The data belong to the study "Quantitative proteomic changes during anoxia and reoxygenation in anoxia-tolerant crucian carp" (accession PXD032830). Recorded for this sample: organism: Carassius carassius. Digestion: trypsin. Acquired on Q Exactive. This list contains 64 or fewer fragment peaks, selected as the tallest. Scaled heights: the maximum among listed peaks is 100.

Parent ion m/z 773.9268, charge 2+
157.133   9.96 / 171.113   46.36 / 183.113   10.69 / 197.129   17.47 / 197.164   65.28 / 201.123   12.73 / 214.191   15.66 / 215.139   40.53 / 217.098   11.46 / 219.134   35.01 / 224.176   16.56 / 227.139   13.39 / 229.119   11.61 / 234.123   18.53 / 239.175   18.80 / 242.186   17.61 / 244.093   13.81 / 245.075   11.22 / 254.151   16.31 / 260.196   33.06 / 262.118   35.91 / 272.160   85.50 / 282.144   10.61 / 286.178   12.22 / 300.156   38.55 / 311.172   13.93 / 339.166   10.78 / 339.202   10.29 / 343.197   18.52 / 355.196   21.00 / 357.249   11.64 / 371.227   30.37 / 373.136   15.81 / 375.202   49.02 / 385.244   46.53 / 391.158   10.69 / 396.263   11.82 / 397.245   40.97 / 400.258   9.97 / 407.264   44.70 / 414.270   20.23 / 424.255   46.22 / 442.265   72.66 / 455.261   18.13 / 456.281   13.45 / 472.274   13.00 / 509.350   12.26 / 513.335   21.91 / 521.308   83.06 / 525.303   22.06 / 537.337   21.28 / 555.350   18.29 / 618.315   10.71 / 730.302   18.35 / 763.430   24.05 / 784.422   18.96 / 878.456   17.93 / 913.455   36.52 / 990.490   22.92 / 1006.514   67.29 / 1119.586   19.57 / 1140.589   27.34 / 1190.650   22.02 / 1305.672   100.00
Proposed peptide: KIDALQDEINFLK, very high, 99%
Error: -0.8 ppm
Intensity explained: 38%
Cleavages seen: 10 of 12
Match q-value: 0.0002
Measured neutral mass: 1545.839 Da
Stretches of unproven order: K1-I2, L12-K13
Peak annotations:
a2 214.191
b2-H2O 224.176
b2 242.186
y2 260.196
IDA internal 300.156
b3-H2O 339.202
QDE internal 373.136
INF internal 375.202
y3 407.264
y4 521.308
y6 763.430
b7 784.422
y7 878.456
b8 913.455
y8 1006.514
y9 1119.586
b10 1140.589
y10 1190.650
y11 1305.672